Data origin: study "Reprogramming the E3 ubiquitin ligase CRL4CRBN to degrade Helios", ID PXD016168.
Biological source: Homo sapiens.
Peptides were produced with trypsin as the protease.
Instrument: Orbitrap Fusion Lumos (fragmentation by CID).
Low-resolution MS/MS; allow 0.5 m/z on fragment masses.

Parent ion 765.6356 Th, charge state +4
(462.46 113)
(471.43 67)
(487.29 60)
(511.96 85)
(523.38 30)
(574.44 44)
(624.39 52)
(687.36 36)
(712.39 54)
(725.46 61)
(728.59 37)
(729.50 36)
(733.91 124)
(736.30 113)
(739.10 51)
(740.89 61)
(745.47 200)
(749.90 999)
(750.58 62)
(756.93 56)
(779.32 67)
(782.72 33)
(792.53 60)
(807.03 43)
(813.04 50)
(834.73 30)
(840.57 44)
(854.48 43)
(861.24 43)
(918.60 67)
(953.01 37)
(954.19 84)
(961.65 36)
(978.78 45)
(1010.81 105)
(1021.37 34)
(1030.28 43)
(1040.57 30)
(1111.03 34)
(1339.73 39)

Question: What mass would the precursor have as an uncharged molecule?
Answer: 3058.513 Da, i.e. (m/z − 1.00728) × 4.

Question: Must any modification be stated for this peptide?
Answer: Yes, modified as follows: a TMT 6/10/11-plex tag on the N-terminus, oxidation on M18, oxidation on M22 and a TMT 6/10/11-plex tag on K23.

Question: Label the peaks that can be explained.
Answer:
462.46: b6-18(2+)
487.29: b2
511.96: b7-18(2+)
523.38: y2
624.39: y3
712.39: b4
725.46: y4
736.30: b18(3+)
739.10: b11(2+)
792.53: y12(2+)
840.57: b5
854.48: y5
954.19: y15(2+)
961.65: b16(2+)
1010.81: y16(2+)
1030.28: b17(2+)
1040.57: b7
1339.73: b10

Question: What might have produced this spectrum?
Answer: {"[TMT6plex]-EQPQQTVIADHSLSASHM[Oxidation]ETTM[Oxidation]K[TMT6plex]": "99%"}

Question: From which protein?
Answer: THO complex subunit 5 (THOC5, Q13769), residues 455 to 477.

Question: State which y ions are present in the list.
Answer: y2, y3, y4, y5, y12, y15 and y16.